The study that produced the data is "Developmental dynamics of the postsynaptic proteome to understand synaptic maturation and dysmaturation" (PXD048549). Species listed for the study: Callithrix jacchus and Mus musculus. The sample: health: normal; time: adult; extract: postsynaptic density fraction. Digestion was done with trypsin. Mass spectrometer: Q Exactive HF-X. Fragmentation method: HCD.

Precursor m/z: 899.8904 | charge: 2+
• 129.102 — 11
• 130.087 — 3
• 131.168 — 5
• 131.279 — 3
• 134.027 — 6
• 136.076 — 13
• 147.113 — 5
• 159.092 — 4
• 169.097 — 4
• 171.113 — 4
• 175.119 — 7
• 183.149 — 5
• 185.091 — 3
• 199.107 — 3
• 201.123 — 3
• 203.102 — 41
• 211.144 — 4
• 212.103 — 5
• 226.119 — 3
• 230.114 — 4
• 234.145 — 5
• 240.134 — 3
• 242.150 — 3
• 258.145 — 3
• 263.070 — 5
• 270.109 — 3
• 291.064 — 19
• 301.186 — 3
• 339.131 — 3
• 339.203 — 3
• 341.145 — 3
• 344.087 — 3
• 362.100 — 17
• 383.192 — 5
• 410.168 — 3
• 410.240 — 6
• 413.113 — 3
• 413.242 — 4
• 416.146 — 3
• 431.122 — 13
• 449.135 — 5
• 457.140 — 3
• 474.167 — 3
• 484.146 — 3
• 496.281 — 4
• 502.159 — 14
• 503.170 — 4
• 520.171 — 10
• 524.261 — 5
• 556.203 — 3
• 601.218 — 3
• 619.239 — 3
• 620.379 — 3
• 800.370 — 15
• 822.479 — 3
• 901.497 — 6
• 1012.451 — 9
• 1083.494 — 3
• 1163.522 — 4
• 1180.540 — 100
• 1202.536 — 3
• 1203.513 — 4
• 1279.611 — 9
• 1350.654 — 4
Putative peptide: C[+58.0055]EASAVPAPDFEWYR (almost certain)
PTMs: carboxymethylation on C1
Formula: C81H111N19O26S
Calculated mass: 1797.7668 Da
Precursor mass error: -0.3 ppm
Share of listed intensity explained: 62%
Stretches of unproven order: C1-E2, P9-D10, F11-E12, W13-Y14
Fragment annotation: 134.027: a1; 136.076: imm Y; 159.092: imm W; 169.097: PA internal; 171.113: AV internal; 175.119: y1; 212.103: ASA-18 internal; 230.114: ASA internal; 240.134: SAV-18 internal; 258.145: SAV internal; 263.070: a2; 291.064: b2; 339.203: AVPA internal; 344.087: b3-18; 362.100: b3; 431.122: b4-18; 449.135: b4; 502.159: b5-18; 520.171: b5; 524.261: y3; 619.239: b6; 800.370: y5; 1012.451: y7; 1083.494: y8; 1163.522: y9-17; 1180.540: y9; 1279.611: y10; 1350.654: y11